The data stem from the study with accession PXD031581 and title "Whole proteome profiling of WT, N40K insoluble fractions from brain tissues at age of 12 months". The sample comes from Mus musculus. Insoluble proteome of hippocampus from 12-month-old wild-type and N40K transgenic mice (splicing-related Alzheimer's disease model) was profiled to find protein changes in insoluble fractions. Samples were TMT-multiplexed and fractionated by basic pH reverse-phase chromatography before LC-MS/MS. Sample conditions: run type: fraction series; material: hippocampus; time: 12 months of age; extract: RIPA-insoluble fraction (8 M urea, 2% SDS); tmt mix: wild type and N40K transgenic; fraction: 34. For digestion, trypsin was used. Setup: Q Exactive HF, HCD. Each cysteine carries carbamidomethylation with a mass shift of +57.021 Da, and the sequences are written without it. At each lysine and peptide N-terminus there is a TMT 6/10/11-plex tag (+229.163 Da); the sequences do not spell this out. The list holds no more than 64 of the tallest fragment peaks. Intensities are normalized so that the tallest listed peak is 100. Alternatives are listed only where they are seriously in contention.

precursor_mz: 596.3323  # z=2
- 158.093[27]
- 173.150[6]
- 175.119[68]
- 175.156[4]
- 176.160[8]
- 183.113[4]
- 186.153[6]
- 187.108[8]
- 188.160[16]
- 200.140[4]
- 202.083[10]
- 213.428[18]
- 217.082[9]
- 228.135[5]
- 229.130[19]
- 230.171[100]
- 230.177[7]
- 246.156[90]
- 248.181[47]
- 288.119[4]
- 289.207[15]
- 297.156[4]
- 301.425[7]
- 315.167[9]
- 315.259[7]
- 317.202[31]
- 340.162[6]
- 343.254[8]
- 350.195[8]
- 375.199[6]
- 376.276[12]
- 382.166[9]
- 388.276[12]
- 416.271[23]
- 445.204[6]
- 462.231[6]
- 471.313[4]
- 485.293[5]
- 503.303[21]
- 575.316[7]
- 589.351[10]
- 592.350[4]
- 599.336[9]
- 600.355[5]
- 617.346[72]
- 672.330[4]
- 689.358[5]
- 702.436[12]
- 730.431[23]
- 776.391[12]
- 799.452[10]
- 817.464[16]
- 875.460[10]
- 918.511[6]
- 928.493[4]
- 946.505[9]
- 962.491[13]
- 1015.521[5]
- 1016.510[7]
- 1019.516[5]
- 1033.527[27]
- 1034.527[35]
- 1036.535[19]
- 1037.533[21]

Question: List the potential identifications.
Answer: SVSNLSEAR
Posterior probability: 99%

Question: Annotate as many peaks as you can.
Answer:
- y1, 175.119
- y2, 246.156
- y3, 375.199
- y4, 462.231
- y5, 575.316
- y6, 689.358
- y7, 776.391
- y8, 875.460
- b1, 317.202
- b2, 416.271
- b3, 503.303
- b4, 617.346
- b5, 730.431
- b6, 817.464
- b7, 946.505
- y1-NH3, 158.093
- y2-NH3, 229.130
- y4-NH3, 445.204
- y6-NH3, 672.330
- b3-H2O, 485.293
- b4-H2O, 599.336
- b6-H2O, 799.452
- b7-H2O, 928.493
- a1, 289.207
- a2, 388.276
- a4, 589.351
- a5, 702.436
- a7, 918.511
- internal-VS, 187.108
- internal-NL-CO, 200.140
- internal-SN, 202.083
- internal-SE, 217.082
- internal-NL, 228.135
- internal-SEA, 288.119
- internal-SNL-H2O, 297.156
- internal-SNL, 315.167
- intact tag, 230.171

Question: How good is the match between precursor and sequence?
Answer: m/z (calc) = 596.3302; error = +3.6 ppm.

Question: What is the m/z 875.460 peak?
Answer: m/z 875.460: y8, the last 8 residues (VSNLSEAR), charge 1+.